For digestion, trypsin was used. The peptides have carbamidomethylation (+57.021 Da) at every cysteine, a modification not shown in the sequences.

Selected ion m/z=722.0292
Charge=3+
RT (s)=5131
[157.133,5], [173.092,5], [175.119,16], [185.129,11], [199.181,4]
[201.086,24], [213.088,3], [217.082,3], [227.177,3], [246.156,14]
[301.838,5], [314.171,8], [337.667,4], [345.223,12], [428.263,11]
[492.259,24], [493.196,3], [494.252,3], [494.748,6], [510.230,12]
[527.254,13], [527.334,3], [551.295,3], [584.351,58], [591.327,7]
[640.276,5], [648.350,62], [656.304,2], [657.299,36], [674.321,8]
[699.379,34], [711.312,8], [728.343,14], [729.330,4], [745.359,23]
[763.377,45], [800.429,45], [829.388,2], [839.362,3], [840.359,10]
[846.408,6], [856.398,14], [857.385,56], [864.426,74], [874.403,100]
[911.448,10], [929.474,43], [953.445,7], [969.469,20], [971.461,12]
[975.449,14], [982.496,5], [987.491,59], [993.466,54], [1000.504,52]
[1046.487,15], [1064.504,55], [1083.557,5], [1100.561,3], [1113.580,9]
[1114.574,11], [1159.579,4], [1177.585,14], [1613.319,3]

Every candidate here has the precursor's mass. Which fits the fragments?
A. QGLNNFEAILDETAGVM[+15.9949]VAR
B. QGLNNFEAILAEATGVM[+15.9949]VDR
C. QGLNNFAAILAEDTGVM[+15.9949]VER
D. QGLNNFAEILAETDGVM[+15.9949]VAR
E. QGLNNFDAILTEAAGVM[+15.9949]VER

Option D, QGLNNFAEILAETDGVM[+15.9949]VAR.

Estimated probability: 0.99
Interpreted peaks: internal LA-CO 157.13 | internal AE-CO 173.09 | y(1) 175.12 | internal LA 185.13 | internal IL-CO 199.18 | internal AE 201.09 | internal TD 217.08 | internal IL 227.18 | y(2) 246.16 | internal AEI 314.17 | y(3) 345.22 | y(4)-CH4SO 428.26 | y(4) 492.26 | b(5)-NH3 510.23 | b(5) 527.25 | y(6)-CH4SO 584.35 | y(5) 591.33 | y(6) 648.35 | b(6)-NH3 657.30 | b(6) 674.32 | y(7)-CH4SO 699.38 | b(7) 745.36 | y(7) 763.38 | y(8)-CH4SO 800.43 | y(8)-H2O 846.41 | b(8)-H2O 856.40 | b(8)-NH3 857.39 | y(8) 864.43 | b(8) 874.40 | b(9)-H2O 969.47 | y(9)-H2O 975.45 | b(9) 987.49 | y(9) 993.47 | y(10)-CH4SO 1000.50 | y(10)-H2O 1046.49 | y(10) 1064.50 | b(10) 1100.56 | y(11)-H2O 1159.58 | y(11) 1177.59